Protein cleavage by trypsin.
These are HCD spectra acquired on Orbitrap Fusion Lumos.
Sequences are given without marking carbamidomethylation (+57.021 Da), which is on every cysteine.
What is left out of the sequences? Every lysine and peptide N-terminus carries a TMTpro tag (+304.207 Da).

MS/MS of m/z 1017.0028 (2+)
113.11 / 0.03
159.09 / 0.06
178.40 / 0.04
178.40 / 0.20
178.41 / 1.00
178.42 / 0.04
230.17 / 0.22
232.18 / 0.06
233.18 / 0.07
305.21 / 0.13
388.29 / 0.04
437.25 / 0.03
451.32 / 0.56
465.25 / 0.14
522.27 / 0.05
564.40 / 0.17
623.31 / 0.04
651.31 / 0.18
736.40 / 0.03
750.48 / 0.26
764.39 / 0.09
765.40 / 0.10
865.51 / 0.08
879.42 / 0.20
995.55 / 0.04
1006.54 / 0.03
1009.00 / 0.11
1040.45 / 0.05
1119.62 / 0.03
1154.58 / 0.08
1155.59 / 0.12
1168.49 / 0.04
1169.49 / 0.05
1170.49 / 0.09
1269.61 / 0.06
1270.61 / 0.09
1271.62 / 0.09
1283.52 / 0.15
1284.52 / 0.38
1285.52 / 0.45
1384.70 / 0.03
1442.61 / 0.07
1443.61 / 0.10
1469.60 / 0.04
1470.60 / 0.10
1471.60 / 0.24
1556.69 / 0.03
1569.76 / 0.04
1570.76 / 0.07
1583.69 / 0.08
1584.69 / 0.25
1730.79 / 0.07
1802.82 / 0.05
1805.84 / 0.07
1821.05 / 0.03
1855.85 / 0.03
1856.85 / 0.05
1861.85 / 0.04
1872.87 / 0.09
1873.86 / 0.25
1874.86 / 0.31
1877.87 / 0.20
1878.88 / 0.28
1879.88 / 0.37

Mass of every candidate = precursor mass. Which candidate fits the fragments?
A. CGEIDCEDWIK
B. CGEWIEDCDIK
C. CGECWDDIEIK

A, that is, CGEIDCEDWIK. Matching b and y ions: 14 for A, 6 for B and 6 for C.

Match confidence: confident, 99%
Identified fragments: Imm-W at 159.09, whole tag at 305.21, a1 at 437.25, y1 at 451.32, b1 at 465.25, b2 at 522.27, y2 at 564.40, a3 at 623.31, b3 at 651.31, a4 at 736.40, y3 at 750.48, b4 at 764.39, y4 at 865.51, b5 at 879.42, y6 at 1154.58, b7 at 1168.49, b7 isotope at 1169.49, y7 at 1269.61, y7 isotope at 1270.61, y7 2nd isotope at 1271.62, b8 at 1283.52, b9 at 1469.60